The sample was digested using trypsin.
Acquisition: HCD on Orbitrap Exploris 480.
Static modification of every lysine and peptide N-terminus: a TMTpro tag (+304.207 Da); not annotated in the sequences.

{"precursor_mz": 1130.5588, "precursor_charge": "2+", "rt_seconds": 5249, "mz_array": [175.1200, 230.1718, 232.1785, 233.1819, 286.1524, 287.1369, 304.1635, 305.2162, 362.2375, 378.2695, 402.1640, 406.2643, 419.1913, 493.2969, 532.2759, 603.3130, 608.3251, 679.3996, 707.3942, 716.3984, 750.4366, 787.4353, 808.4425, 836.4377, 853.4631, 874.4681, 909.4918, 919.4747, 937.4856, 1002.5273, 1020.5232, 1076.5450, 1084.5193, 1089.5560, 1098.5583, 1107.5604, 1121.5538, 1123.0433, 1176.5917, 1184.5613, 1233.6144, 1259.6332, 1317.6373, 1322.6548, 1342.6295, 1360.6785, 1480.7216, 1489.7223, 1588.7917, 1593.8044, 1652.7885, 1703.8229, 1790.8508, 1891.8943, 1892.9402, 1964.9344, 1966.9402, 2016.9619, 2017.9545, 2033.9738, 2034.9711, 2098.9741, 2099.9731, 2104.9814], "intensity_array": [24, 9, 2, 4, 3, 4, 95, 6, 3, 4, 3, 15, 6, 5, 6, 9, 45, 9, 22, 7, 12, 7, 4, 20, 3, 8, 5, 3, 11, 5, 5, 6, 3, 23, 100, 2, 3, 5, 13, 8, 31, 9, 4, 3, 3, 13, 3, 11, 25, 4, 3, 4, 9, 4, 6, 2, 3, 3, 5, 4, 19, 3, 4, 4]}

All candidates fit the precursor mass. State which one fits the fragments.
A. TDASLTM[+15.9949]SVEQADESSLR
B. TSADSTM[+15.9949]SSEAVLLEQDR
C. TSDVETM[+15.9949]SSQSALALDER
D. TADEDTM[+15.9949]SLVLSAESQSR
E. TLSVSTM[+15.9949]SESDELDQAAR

C
Count of matched b and y ions: 2 for A, 3 for B, 19 for C, 2 for D and 2 for E.

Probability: 99%
Identified fragments: 175.1200 y1; 286.1524 y2-18; 287.1369 y2-17; 304.1635 y2; 305.2162 cleaved tag; 378.2695 a1; 402.1640 y3-17; 406.2643 b1; 419.1913 y3; 493.2969 b2; 532.2759 y4; 603.3130 y5; 608.3251 b3; 679.3996 a4; 707.3942 b4; 716.3984 y6; 787.4353 y7; 808.4425 a5; 836.4377 b5; 874.4681 y8; 909.4918 a6; 919.4747 b6-18; 937.4856 b6; 1002.5273 y9; 1020.5232 b7-64; 1084.5193 b7; 1089.5560 y10; 1098.5583 precursor-64(2+); 1107.5604 b8-64; 1121.5538 precursor-18(2+); 1176.5917 y11; 1259.6332 y12-64; 1322.6548 b10-64; 1360.6785 y13-64; 1480.7216 b12-64; 1489.7223 y14-64; 1588.7917 y15-64; 1593.8044 b13-64; 1652.7885 y15; 1703.8229 y16-64; 1790.8508 y17-64; 1892.9402 b16-64